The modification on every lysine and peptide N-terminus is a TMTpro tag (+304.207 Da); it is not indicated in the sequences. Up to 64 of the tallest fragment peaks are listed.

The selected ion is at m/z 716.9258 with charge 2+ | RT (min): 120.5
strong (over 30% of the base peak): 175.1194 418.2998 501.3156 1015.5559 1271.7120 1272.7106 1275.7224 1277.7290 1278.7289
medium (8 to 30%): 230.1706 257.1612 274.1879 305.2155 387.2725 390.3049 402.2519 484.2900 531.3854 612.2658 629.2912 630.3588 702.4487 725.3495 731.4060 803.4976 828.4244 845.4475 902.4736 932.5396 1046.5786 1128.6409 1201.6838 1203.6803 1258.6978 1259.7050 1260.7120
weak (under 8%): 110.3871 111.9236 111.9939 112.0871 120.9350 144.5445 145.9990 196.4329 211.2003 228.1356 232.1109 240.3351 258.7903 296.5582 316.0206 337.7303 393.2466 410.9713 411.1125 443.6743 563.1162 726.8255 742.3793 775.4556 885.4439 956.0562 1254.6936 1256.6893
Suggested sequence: IIGNTENLVR (99%)
PTMs: only the fixed ones; Error: +0.0 ppm; Explained intensity: 39%; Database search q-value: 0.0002; Protein's organism: Mus musculus; Measured neutral mass: 1431.837 Da; Order taken from the database: none
Fragment annotation:
175.1194: y_1
274.1879: y_2
387.2725: y_3
501.3156: y_4
630.3588: y_5
731.4060: y_6
845.4475: y_7
902.4736: y_8
1015.5559: y_9
418.2998: b_1
531.3854: b_2
702.4487: b_4
803.4976: b_5
932.5396: b_6
1046.5786: b_7
257.1612: y_2-NH3
484.2900: y_4-NH3
828.4244: y_7-NH3
885.4439: y_8-NH3
390.3049: a_1
112.0871: immonium R-NH3
305.2155: whole tag

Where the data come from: The sample material stems from Mus musculus. Recorded for this sample: strain: Ts65Dn x B6C3F1 offspring; material: cerebral cortex synaptic fraction; extract: Triton-insoluble synaptic fraction. The peptides come from proteins digested with trypsin. Analysis was carried out on Orbitrap Fusion.